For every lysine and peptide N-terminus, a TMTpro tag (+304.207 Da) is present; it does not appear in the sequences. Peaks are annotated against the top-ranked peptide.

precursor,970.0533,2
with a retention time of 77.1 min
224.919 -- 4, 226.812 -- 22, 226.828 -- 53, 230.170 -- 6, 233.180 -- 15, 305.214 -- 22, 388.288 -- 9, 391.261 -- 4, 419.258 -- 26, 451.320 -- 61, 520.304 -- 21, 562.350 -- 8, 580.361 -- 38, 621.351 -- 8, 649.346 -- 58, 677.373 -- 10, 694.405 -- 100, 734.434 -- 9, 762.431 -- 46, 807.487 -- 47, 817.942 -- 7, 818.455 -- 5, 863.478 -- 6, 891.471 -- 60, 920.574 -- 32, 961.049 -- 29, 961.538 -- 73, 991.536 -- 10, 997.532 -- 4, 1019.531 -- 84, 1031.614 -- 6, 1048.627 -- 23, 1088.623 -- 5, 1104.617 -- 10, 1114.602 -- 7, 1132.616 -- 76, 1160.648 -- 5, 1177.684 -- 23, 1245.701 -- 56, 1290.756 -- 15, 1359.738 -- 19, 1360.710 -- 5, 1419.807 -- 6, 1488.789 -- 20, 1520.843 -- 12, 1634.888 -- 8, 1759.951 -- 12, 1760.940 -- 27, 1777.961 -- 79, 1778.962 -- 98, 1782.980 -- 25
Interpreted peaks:
mz,ion
451.320,y1 +K
580.361,y2 +E
694.405,y3 +N
807.487,y4 +I
920.574,y5 +L
1048.627,y6 +Q
1177.684,y7 +E
1290.756,y8 +L
1419.807,y9 +E
1520.843,y10 +T
419.258,b1 +N
520.304,b2 +T
649.346,b3 +E
762.431,b4 +L
891.471,b5 +E
1019.531,b6 +Q
1132.616,b7 +L
1245.701,b8 +I
1359.738,b9 +N
1488.789,b10 +E
562.350,y2-18
677.373,y3-17
1031.614,y6-17
1160.648,y7-17
1114.602,b7-18
391.261,a1
621.351,a3
734.434,a4
863.478,a5
991.536,a6
1104.617,a7
961.049,precursor-18^2+
961.538,precursor-17^2+
305.214,whole tag
Rank 1: NTELEQLINEK (confidence 99%)
Molecular formula: C72[13C]14H145N17[15N]4O28 | Bond coverage: 10 of 10 | Residues the ladder does not order: none

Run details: Proteolysis: trypsin. The peptides were measured on Orbitrap Fusion Lumos.